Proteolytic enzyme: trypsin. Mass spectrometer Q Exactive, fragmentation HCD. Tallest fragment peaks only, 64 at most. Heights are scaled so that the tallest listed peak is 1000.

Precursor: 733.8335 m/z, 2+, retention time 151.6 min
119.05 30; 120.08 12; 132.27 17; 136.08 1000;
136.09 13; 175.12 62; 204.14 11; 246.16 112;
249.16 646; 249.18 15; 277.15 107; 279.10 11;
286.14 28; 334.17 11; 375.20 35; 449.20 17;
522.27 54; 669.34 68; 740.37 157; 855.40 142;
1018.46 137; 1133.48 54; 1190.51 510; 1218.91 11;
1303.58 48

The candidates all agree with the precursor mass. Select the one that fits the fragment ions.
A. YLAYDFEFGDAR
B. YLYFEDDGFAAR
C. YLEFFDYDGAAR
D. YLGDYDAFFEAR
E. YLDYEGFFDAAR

Option: D; peptide: YLGDYDAFFEAR.

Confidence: 99%
Peaks accounted for: y1 (175.12) | y2 (246.16) | y3 (375.20) | y4 (522.27) | y5 (669.34) | y6 (740.37) | y7 (855.40) | y8 (1018.46) | y9 (1133.48) | y10 (1190.51) | y11 (1303.58) | b2 (277.15) | b3 (334.17) | b4 (449.20) | a2 (249.16) | internal DY (279.10) | internal LGD (286.14) | imm(F) (120.08) | imm(Y) (136.08)